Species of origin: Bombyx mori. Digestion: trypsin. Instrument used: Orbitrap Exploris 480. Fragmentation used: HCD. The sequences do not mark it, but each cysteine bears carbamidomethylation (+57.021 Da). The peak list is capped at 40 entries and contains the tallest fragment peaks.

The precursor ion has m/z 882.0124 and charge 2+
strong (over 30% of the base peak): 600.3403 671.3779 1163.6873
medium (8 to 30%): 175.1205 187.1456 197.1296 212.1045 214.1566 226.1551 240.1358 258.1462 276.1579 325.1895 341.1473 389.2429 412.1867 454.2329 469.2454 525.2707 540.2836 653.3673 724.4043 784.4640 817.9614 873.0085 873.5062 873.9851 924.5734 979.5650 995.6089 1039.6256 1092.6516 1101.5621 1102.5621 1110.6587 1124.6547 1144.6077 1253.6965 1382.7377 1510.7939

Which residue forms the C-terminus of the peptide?
Lysine [K].

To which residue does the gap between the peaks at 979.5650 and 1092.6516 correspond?
It works out to 113.0866, which fits leucine or isoleucine (L/I) (residue mass 113.0841).

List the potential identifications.
KPQDALAGVVLAPNLEK (firm)

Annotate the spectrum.
212.1045: internal-PN, 226.1551: b2, 258.1462: y2-H2O, 276.1579: y2, 325.1895: internal-PNL, 341.1473: internal-PQD, 389.2429: y3, 412.1867: internal-PQDA, 454.2329: internal-PNLE, 469.2454: b4, 525.2707: internal-PQDAL, 540.2836: b5, 600.3403: y5, 653.3673: b6, 671.3779: y6, 724.4043: b7, 784.4640: y7, 817.9614: y16++, 873.0085: precursor-H2O++, 873.5062: precursor-NH3++, 979.5650: b10, 1039.6256: y10, 1092.6516: b11, 1110.6587: y11, 1163.6873: b12

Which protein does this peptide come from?
AAA+ ATPase domain-containing protein (A0A8R2QVU5), residues 310 to 326.

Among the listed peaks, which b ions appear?
b2, b4, b5, b6, b7, b10, b11 and b12.

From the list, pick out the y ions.
y2, y3, y5, y6, y7, y10, y11 and y16.

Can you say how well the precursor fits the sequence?
Referenced to the computed m/z of 882.0067, the error is +6.4 ppm.